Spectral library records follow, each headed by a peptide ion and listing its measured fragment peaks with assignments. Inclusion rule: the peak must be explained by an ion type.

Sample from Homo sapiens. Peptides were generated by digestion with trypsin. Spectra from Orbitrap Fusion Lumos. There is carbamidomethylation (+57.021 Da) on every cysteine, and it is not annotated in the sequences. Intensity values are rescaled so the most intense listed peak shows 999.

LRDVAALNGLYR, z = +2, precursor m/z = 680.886
pic 175.118 / 999 <y1>
pic 1091.583 / 952 <y10>
pic 976.542 / 736 <y9>
pic 253.166 / 612 <b2-NH3>
pic 136.075 / 552 <Imm-Y>
pic 877.483 / 546 <y8>
pic 995.590 / 375 <a10>
pic 672.373 / 360 <parent-NH3 2+>
pic 1023.594 / 350 <b10>
pic 321.155 / 326 <y2-NH3>
pic 368.192 / 318 <b3-NH3>
pic 806.450 / 310 <y7>
pic 385.219 / 264 <b3>
pic 622.330 / 246 <y5>
pic 270.191 / 214 <b2>
pic 1186.667 / 210 <b11>
pic 735.418 / 208 <y6>
pic 626.363 / 191 <b6>
pic 1159.664 / 183 <a11 isotope>
pic 1158.662 / 169 <a11>
pic 158.092 / 163 <y1-NH3>
pic 555.323 / 144 <b5>
ID confidence: 0.99